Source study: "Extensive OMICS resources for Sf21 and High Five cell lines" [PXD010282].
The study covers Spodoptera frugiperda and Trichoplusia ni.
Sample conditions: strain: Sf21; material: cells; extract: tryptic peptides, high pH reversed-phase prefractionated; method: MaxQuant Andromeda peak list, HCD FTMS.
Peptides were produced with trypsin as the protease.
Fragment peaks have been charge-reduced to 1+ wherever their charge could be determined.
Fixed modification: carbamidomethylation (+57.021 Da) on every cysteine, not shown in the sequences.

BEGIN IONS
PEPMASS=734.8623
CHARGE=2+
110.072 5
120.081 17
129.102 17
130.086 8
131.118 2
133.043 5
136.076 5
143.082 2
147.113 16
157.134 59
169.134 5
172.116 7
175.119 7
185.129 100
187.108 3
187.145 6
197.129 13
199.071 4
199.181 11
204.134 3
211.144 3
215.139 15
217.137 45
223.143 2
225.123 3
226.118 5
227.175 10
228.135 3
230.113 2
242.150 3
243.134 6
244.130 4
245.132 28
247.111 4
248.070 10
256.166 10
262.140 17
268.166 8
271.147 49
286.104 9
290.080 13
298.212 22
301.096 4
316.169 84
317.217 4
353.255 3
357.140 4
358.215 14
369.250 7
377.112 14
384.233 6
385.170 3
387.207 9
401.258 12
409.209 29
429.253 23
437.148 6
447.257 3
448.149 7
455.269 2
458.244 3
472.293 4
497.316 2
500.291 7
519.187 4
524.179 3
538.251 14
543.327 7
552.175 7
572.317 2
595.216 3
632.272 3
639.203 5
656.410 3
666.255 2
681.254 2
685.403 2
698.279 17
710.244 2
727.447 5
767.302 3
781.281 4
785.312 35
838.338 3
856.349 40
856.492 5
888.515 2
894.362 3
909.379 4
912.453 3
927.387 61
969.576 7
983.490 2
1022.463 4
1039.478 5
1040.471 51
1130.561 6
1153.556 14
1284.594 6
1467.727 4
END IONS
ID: ALMILAASCEFDK 55% / AIMILAASCEFDK 40%
I/L variants: identical fragment masses.
Explained peaks (top candidate): imm(F) at 120.081, y1-H2O at 129.102, y1-NH3 at 130.086, imm(C(cam)) at 133.043, int AA at 143.082, y1 at 147.113, a2 at 157.134, b2 at 185.129, int IL-CO at 199.181, int LM-CO at 217.137, int IL at 227.175, int AAS at 230.113, y2-H2O at 244.130, int LM at 245.132, int SC at 248.070, int LAA at 256.166, y2 at 262.140, int CE at 290.080, int ILA at 298.212, b3 at 316.169, int LMI at 358.215, int ILAA at 369.250, int SCE at 377.112, a4 at 401.258, y3 at 409.209, b4 at 429.253, int CEF at 437.148, int ASCE at 448.149, int SCEF at 524.179, y4 at 538.251, int CEFD at 552.175, y5-NH3 at 681.254, y5 at 698.279, y6-H2O at 767.302, y6 at 785.312, y7-H2O at 838.338, y7 at 856.349, y8-H2O at 909.379, y8 at 927.387, y9-H2O at 1022.463, y9 at 1040.471, y10 at 1153.556, y11 at 1284.594